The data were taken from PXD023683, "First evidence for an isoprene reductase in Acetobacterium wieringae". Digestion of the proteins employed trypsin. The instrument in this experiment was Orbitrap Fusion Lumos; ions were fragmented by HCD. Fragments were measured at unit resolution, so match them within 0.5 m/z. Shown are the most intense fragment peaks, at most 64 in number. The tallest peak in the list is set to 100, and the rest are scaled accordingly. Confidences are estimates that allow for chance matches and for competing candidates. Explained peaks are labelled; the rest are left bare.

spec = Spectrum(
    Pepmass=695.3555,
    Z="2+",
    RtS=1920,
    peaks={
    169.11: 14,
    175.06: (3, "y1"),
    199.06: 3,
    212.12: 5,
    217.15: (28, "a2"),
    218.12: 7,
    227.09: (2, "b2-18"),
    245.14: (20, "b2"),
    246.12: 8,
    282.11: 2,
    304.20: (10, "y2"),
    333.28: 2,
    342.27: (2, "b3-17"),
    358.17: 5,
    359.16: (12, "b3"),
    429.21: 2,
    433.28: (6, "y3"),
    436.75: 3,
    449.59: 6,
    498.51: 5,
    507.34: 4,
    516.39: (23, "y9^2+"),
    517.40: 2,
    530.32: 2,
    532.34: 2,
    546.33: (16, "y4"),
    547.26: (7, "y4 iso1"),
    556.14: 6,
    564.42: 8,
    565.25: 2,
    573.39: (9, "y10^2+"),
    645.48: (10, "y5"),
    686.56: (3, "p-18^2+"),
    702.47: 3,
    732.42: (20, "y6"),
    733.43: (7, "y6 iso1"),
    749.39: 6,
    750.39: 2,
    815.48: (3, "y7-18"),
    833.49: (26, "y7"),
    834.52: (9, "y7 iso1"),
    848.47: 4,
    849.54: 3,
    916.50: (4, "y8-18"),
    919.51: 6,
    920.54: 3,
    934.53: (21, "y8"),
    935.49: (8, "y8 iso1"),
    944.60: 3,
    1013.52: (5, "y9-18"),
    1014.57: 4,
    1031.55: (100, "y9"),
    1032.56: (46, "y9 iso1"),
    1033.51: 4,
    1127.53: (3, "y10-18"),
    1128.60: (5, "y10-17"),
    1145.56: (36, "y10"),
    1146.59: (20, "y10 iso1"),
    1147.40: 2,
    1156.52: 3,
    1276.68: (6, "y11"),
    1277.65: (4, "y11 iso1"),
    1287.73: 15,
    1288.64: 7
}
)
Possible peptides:
#1 IMNPTTSVLEER	0.99
Mods: none; Elemental formula: C58H100N16O21S; Mass error: -0.4 ppm; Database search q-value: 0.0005; Observed mass: 1388.696 Da